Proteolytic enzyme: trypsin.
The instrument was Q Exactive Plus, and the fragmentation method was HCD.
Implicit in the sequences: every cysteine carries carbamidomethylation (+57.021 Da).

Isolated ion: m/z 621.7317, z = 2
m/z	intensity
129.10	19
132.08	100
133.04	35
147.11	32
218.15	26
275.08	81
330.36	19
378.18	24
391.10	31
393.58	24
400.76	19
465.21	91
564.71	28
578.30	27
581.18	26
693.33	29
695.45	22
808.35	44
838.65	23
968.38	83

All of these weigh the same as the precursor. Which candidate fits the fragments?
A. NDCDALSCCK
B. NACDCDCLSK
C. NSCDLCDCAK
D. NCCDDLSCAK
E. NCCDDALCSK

Select D (NCCDDLSCAK).

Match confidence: 0.99
Assignments: 129.10 is y1-H2O, 133.04 is immonium C(cam), 147.11 is y1, 218.15 is y2, 275.08 is b2, 378.18 is y3, 465.21 is y4, 564.71 is y9++, 578.30 is y5, 693.33 is y6, 808.35 is y7, 968.38 is y8